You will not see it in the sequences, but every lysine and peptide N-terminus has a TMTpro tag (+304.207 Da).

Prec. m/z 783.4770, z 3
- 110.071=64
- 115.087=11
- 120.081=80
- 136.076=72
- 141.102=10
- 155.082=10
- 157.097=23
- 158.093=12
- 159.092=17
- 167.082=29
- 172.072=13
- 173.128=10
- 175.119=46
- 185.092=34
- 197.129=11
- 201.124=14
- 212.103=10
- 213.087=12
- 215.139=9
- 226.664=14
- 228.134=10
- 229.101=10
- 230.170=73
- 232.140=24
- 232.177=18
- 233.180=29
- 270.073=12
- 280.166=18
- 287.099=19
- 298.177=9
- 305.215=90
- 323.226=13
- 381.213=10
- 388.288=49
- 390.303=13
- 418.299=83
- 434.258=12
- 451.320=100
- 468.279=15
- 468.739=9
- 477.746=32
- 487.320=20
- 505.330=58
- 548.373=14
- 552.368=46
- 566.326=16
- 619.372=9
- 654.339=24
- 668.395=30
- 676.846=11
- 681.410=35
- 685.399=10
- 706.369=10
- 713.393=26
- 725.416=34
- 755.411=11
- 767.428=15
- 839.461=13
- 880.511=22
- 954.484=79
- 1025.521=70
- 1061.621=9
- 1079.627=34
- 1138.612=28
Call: YADLLLEKETLK (0.85)
Formula: C90[13C]21H185N17[15N]6O30
Calculated mass: 2347.4184 Da
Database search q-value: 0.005
From protein: Cell division cycle 5-like protein (CDC5L, Q99459)
Position in protein: 788-799
Organism: Homo sapiens
Observed mass: 2347.409 Da
Residues the ladder does not order: A2-D3, L6-L11
Identified fragments: imm. Y = 136.076 | intact tag = 305.215 | y1 = 451.320 | b1 = 468.279 | b3 = 654.339 | b4 = 767.428 | b5 = 880.511

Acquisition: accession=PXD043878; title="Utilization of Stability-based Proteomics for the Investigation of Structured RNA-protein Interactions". This sample is of Homo sapiens origin. The sample: strain: LNCaP; material: nuclear lysate. Protein digestion was performed with trypsin. The peptide ions were fragmented by HCD; the mass spectrometer was Orbitrap Exploris 480.